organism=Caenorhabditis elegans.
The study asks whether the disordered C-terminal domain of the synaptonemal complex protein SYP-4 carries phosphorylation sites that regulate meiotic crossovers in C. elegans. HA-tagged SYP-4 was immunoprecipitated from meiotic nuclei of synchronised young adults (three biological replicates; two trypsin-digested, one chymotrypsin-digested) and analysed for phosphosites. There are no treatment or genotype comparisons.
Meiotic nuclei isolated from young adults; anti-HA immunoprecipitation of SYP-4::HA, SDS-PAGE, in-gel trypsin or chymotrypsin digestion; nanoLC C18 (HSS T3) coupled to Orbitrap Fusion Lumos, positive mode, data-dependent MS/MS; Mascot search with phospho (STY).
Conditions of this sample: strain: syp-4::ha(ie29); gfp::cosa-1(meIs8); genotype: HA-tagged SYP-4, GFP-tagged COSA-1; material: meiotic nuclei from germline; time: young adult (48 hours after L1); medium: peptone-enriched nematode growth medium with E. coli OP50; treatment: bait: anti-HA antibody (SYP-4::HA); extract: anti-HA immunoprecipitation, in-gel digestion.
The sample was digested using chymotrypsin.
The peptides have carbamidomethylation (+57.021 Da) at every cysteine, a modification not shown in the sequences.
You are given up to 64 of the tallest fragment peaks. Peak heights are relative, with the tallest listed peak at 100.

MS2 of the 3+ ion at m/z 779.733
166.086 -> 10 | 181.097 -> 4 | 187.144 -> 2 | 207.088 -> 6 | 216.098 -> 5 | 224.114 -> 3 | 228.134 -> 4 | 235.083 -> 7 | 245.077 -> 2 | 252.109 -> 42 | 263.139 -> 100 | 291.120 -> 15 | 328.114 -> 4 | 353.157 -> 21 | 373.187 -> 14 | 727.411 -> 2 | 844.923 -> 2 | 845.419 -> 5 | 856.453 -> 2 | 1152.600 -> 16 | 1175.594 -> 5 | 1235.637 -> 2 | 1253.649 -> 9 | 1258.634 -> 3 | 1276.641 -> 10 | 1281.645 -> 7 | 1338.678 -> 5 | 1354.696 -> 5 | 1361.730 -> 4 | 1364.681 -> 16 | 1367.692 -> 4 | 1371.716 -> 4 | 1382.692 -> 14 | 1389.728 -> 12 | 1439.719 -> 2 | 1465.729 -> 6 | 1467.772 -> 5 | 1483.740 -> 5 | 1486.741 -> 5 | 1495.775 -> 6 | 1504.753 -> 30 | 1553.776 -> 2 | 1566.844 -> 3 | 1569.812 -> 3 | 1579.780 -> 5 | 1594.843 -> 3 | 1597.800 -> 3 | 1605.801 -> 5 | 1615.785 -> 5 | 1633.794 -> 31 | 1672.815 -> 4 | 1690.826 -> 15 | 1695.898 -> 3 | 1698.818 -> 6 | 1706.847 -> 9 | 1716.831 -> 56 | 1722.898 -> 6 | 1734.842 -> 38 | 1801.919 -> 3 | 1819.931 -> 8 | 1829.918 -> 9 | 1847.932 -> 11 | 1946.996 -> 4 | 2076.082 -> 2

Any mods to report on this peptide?
Modifications to report: none.

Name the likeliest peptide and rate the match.
HNTPAQEIRGATIDETIVQPF - high, 99%

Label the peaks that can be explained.
166.086 y1 | 263.139 y2 | 252.109 b2 | 353.157 b3 | 1175.594 b11 | 1276.641 b12 | 1389.728 b13 | 1504.753 b14 | 1633.794 b15 | 1734.842 b16 | 1847.932 b17 | 1946.996 b18 | 373.187 y3-H2O | 235.083 b2-NH3 | 1258.634 b12-H2O | 1371.716 b13-H2O | 1486.741 b14-H2O | 1615.785 b15-H2O | 1716.831 b16-H2O | 1829.918 b17-H2O | 224.114 a2 | 1361.730 a13 | 1605.801 a15 | 1706.847 a16 | 1819.931 a17 | 216.098 int(NT) | 228.134 int(VQ) | 245.077 int(DE)